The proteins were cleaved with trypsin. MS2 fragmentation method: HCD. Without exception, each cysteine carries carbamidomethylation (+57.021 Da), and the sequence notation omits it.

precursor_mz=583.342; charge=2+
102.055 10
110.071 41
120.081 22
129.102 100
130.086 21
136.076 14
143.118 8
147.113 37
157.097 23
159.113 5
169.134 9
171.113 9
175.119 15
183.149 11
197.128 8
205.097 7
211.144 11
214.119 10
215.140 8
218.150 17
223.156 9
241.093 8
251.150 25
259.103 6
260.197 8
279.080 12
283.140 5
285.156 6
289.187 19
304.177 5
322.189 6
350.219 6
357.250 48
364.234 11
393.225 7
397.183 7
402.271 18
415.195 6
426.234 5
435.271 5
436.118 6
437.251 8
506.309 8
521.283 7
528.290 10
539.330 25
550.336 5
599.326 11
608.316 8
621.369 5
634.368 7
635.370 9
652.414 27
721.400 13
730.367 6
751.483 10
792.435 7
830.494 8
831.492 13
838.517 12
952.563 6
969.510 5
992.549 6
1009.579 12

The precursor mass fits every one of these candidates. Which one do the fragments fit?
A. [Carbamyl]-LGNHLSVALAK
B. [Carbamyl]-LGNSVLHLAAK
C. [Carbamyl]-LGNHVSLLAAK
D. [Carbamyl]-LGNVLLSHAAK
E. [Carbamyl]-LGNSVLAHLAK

[Carbamyl]-LGNSVLHLAAK, option B. Matched b and y ions per candidate: 8 for A, 13 for B, 9 for C, 8 for D and 11 for E.

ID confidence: 99%
Marked peaks:
129.102 → a1
110.071 → immonium H
147.113 → y1
652.414 → y6
539.330 → y5
251.150 → internal LH
157.097 → b1
130.086 → y1-NH3
289.187 → y3
402.271 → y4
218.150 → y2
1009.579 → y10
838.517 → y8
364.234 → internal LHL
214.119 → b2
751.483 → y7
223.156 → internal LH-CO
241.093 → internal GNS-H2O
437.251 → internal SVLH
397.183 → b4-H2O
393.225 → internal HLAA
350.219 → internal VLH
259.103 → internal GNS
415.195 → b4
322.189 → internal HLA
952.563 → y9
992.549 → y10-NH3
435.271 → internal LHLA